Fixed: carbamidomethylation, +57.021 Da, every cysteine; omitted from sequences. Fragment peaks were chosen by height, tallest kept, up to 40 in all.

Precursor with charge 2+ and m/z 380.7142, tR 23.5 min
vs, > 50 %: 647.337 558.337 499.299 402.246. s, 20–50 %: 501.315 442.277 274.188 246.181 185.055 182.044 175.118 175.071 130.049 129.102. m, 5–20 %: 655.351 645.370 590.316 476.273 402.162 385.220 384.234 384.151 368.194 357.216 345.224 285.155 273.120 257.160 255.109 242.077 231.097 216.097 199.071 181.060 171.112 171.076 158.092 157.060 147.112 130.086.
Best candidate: LGNTEVK
Probability correct: 99%
Not ruled out: none
Chemical formula: C32H57N9O12; Precursor error: +1.5 ppm; From protein: DNA gyrase subunit B (gyrB, P9WG45); Observed mass: 759.414 Da; Order taken from the database: T4-E5
Labelled peaks:
147.112	y1
246.181	y2
476.273	y4
590.316	y5
647.337	y6
171.112	b2
285.155	b3
129.102	y1-H2O
130.086	y1-NH3
357.216	y3-H2O
368.194	b4-H2O
257.160	a3
Likely co-fragmented peptide: DSGVQVR [z=2] - y1 175.118, y2 274.188, y3 402.246, y4 501.315, y5 558.337, y6 645.370

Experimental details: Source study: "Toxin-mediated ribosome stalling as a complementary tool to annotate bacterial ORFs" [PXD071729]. Sample origin: Mycobacterium tuberculosis H37Rv. Proteins were subjected to digestion with trypsin. Measured on Orbitrap Eclipse.